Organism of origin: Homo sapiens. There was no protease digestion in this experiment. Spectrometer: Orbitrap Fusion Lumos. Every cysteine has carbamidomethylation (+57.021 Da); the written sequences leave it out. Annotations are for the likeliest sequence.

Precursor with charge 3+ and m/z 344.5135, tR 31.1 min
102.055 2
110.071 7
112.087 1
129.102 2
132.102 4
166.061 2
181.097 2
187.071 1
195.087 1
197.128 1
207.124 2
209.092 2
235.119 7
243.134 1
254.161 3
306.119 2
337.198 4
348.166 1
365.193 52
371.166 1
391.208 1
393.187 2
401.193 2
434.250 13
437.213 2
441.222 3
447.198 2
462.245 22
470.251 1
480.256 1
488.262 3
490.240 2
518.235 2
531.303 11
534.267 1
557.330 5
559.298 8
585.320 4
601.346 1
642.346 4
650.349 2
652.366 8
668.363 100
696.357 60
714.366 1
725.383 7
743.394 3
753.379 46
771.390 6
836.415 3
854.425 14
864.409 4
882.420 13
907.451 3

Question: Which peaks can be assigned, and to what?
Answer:
132.102: y1 +L
480.256: b4
714.366: b6 +PH
771.390: b7 +G
243.134: y2-H2O
437.213: y4-H2O
534.267: y5-H2O
209.092: b2-H2O
365.193: b3-H2O
462.245: b4-H2O
559.298: b5-H2O
696.357: b6-H2O
753.379: b7-H2O
882.420: b8-H2O
102.055: a1
743.394: a7
187.071: GE internal
195.087: HG internal
207.124: PH-CO internal
235.119: PH internal
254.161: PR internal
518.235: PPHGE internal
642.346: PRPPHG internal
110.071: H immonium
112.087: R-NH3 immonium

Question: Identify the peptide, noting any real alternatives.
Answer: EPRPPHGEL, probability 99%

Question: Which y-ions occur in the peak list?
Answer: y1.

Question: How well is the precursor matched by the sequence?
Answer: Using the theoretical m/z of 344.5138, one obtains an error of -0.9 ppm.

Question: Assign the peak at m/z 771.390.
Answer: The ion b7 gives the peak at m/z 771.390; it corresponds to the first 7 residues (EPRPPHG), charge 1+.

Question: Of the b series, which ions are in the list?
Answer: b4, b6 and b7.